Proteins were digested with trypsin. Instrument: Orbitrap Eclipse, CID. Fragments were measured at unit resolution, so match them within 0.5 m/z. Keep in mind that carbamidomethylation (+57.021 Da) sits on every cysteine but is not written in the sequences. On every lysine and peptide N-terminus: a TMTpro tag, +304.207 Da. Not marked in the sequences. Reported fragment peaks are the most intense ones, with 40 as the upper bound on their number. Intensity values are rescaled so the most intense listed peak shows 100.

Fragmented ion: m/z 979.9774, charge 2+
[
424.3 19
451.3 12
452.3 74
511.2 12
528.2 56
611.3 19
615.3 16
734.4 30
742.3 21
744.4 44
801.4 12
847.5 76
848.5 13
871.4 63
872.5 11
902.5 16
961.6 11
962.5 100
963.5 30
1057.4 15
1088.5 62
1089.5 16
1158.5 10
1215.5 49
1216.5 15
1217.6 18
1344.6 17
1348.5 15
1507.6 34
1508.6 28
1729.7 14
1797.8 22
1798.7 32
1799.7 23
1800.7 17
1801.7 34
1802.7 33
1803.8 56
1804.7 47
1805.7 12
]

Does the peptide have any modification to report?
None to report.

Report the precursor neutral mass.
1957.940 Da, calculated as (m/z − 1.00728) × 2.

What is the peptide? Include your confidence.
FYEGTADEMCK
Confidence: confident

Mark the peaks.
451.3 → y1
611.3 → y2
742.3 → y3
871.4 → y4
1057.4 → y6
1158.5 → y7
1215.5 → y8
1344.6 → y9
1507.6 → y10
452.3 → b1
615.3 → b2
744.4 → b3
801.4 → b4
902.5 → b5
1088.5 → b7
1217.6 → b8
1348.5 → b9
1508.6 → b10
424.3 → a1
872.5 → y4 isotope
1089.5 → b7 isotope
1216.5 → y8 isotope

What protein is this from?
Hydroxyacylglutathione hydrolase, mitochondrial (HAGH, Q16775), residues 192 to 202.